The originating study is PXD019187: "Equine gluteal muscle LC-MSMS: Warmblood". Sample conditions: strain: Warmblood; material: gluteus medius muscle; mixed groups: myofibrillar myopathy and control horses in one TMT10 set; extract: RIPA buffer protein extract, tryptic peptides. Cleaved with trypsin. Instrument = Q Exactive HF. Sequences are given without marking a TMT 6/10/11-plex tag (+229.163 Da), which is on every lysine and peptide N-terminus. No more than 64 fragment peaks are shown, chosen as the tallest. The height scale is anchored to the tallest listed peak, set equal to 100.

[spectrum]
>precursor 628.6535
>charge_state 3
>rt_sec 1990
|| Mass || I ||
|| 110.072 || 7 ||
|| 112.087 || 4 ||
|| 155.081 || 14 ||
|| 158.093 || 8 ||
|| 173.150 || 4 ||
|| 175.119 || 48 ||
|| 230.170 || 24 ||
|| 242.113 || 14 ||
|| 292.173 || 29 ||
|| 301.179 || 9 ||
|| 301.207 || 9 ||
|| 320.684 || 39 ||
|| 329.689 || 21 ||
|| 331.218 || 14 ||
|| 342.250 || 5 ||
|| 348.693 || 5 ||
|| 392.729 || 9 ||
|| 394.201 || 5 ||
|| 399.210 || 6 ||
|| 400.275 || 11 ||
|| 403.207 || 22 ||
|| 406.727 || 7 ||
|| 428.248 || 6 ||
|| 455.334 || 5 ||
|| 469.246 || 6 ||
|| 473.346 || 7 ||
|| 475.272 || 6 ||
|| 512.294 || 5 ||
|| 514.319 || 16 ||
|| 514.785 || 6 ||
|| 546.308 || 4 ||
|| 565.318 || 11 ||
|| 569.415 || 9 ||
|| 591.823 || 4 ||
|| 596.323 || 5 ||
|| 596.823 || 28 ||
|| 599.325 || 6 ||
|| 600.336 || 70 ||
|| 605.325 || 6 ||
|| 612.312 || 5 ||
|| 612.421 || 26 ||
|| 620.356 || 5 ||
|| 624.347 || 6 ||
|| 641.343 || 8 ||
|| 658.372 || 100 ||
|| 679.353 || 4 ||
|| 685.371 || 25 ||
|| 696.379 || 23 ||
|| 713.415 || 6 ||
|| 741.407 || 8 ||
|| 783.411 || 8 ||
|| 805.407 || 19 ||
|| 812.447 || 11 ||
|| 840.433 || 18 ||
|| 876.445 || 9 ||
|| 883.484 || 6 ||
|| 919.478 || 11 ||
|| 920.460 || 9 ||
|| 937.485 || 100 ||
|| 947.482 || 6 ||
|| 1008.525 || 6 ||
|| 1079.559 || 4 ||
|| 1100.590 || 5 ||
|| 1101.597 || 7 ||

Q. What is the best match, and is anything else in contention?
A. AVNSGM[Oxidation]AAPGSPSLSHR [almost certain, 99%]

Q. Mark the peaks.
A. 175.119 (y1 +R) | 399.210 (y3 +SH) | 512.294 (y4 +L) | 599.325 (y5 +S) | 696.379 (y6 +P) | 348.693 (y6 2+) | 783.411 (y7 +S) | 840.433 (y8 +G) | 937.485 (y9 +P) | 469.246 (y9 2+) | 1008.525 (y10 +A) | 1079.559 (y11 +A) | 301.207 (b1 +A) | 400.275 (b2 +V) | 514.319 (b3 +N) | 658.372 (b5 +SG) | 805.407 (b6 +M[Oxidation]) | 876.445 (b7 +A) | 947.482 (b8 +A) | 158.093 (y1-NH3) | 679.353 (y6-NH3) | 919.478 (y9-H2O) | 920.460 (y9-NH3) | 641.343 (b5-NH3) | 741.407 (b6-CH4SO) | 812.447 (b7-CH4SO) | 883.484 (b8-CH4SO) | 155.081 (internal PG) | 242.113 (internal PGS) | 110.072 (H immonium) | 112.087 (R-NH3 immonium) | 230.170 (cleaved tag)

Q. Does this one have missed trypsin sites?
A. Missed cleavages: none.

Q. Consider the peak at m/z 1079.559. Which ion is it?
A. m/z 1079.559 is assigned as y11, that is, the last 11 residues (AAPGSPSLSHR), charge 1+.

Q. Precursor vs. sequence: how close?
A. Theoretical m/z 628.6580; mass error -7.2 ppm.